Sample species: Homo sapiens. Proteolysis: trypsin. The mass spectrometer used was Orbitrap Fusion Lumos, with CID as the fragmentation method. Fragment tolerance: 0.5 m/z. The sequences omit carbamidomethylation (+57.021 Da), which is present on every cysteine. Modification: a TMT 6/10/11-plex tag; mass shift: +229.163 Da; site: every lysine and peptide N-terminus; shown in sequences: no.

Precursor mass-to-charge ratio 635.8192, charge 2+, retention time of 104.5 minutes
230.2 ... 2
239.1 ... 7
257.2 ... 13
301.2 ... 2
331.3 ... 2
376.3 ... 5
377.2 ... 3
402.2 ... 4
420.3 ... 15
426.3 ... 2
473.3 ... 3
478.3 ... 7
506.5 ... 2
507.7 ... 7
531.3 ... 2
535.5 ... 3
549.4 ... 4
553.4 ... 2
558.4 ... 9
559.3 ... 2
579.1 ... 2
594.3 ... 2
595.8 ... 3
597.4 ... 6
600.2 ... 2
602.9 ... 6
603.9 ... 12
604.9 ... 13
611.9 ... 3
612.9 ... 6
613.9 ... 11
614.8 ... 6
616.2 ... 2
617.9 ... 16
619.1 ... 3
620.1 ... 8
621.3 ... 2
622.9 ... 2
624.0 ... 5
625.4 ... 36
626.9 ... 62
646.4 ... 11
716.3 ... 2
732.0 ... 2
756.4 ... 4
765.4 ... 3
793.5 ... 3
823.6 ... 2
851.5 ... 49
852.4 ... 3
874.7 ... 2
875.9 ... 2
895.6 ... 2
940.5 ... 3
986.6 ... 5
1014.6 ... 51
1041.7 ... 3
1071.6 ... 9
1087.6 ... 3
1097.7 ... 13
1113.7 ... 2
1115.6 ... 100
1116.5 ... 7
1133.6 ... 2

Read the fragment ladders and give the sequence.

Neutral mass 1269.624 Da (precursor m/z 635.8192, 2+).

y ions in order from the C-terminus, measured from water plus a proton (19.018):
y2 257.2: +238.2 = tentatively H + T, order unknown
y3 420.3: +163.1 = Y
y4 549.4: +129.1 = E
y5 646.4: +97.0 = P
y6 793.5: +147.1 = F
y7 940.5: +147.0 = F
Beyond the last y ion, up to the whole peptide (MH+): 330.1 = T with the terminal +229.16

Take a proton (1.007) as the start and read the b series from the N-terminus:
b1 331.3: +330.3 = T with the terminal +229.16
b2 478.3: +147.0 = F
b3 625.4: +147.1 = F
b5 851.5: +226.1 = tentatively E + P, or L/I + L/I, order unknown
b6 1014.6: +163.1 = Y
b7 1115.6: +101.0 = T
The last b ion falls 137.0 short of MH+ minus water, which corresponds to H

Sequence matched: TFFPEYTH (theoretical mass 1269.623 Da).

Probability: 99%
Peaks accounted for: 239.1 is y2-H2O, 257.2 is y2, 331.3 is b1, 402.2 is y3-H2O, 420.3 is y3, 478.3 is b2, 531.3 is y4-H2O, 549.4 is y4, 597.4 is a3, 625.4 is b3, 626.9 is precursor-H2O++, 646.4 is y5, 793.5 is y6, 823.6 is a5, 851.5 is b5, 852.4 is b5 isotope, 940.5 is y7, 986.6 is a6, 1014.6 is b6, 1087.6 is a7, 1097.7 is b7-H2O, 1115.6 is b7, 1116.5 is b7 isotope